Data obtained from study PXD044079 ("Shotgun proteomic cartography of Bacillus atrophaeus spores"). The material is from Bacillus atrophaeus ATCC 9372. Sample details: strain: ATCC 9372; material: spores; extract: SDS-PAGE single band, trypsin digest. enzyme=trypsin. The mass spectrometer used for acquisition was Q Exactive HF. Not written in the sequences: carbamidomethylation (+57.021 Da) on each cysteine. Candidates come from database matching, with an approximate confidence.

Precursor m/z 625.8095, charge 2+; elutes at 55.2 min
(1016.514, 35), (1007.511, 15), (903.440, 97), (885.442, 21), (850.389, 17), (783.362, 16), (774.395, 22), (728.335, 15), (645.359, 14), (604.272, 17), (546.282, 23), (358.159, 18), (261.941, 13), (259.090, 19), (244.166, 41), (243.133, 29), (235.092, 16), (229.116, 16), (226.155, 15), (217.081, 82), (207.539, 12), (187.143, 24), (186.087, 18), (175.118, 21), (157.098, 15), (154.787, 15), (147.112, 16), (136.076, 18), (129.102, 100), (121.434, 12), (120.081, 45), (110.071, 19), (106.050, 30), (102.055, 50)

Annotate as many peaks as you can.
102.055	imm E
106.050	y1
217.081	y2-18
235.092	y2
358.159	internal-VEE
546.282	b6
645.359	b7
774.395	b8
885.442	b9-18
903.440	b9
1016.514	b10

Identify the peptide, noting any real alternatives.
1) SKGSSVVEEIES, near certain

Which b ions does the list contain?
b6, b7, b8, b9 and b10.

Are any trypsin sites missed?
Yes; the enzyme missed 1, after K2.